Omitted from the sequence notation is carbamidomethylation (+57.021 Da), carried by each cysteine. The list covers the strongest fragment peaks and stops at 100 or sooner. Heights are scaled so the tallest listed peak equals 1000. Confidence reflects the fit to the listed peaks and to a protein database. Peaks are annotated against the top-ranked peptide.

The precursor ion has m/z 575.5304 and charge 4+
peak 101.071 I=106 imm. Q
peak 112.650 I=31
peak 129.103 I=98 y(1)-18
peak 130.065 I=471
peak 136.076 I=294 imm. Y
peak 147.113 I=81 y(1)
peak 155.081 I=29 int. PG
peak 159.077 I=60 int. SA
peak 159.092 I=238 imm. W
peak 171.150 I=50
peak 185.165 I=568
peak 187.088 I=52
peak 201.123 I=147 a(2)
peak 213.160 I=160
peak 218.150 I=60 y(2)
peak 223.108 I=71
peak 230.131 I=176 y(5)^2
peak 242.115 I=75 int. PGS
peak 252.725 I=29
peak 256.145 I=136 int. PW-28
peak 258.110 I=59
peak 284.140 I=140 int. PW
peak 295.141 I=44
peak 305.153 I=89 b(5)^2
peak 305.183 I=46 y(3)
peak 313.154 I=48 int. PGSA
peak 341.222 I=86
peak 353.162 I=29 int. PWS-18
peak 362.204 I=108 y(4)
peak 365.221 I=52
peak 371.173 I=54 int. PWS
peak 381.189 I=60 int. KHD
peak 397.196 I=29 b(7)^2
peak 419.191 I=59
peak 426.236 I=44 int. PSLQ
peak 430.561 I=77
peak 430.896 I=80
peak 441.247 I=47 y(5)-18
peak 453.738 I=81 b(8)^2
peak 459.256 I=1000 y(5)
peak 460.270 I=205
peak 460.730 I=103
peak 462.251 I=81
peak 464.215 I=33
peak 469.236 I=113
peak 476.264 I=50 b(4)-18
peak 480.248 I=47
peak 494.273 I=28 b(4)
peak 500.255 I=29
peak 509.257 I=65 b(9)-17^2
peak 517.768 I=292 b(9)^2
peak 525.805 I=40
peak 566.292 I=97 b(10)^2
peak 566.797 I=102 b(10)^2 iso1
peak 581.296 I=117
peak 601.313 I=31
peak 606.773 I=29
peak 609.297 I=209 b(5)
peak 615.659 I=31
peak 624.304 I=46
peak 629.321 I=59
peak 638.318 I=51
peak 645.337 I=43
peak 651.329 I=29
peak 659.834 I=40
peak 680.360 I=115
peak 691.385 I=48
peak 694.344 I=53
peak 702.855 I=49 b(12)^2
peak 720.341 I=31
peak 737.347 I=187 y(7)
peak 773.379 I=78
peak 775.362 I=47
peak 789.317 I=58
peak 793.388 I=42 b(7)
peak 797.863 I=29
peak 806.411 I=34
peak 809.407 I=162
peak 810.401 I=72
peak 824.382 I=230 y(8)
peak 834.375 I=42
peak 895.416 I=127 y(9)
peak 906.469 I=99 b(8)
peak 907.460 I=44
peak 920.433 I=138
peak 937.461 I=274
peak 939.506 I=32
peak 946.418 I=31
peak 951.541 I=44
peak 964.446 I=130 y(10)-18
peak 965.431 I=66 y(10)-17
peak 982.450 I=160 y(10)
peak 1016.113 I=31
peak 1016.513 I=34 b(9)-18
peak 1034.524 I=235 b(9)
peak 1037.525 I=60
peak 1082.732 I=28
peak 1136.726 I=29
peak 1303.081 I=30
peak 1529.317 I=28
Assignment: DIKHDPSLQPWSASYDPGSAK [very high]
Calculated monoisotopic mass: 2298.0917 Da | Intensity explained: 55% | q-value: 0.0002 | Source protein: Carbonic anhydrase 3 (Ca3, P16015) | Location: 37-57 | Order not shown by the fragments: D1-H4, P6-S7, Y15-D16
Further peaks fit a co-eluting peptide: LVQEVTDFAK, 2+, precursor 575.31. Ions: 213.160 b(2); 341.222 b(3); 365.221 y(3); 480.248 y(4); 581.296 y(5); 680.360 y(6); 809.407 y(7); 937.461 y(8)

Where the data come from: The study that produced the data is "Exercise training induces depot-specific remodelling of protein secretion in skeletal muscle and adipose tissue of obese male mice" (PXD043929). The biological material was derived from Mus musculus. Conditions of this sample: material: visceral (epididymal) adipose tissue explant secretome; treatment: exercise training; health: obese; medium: EX-CELL 325 PF CHO serum-free medium. Digestion of the proteins employed trypsin.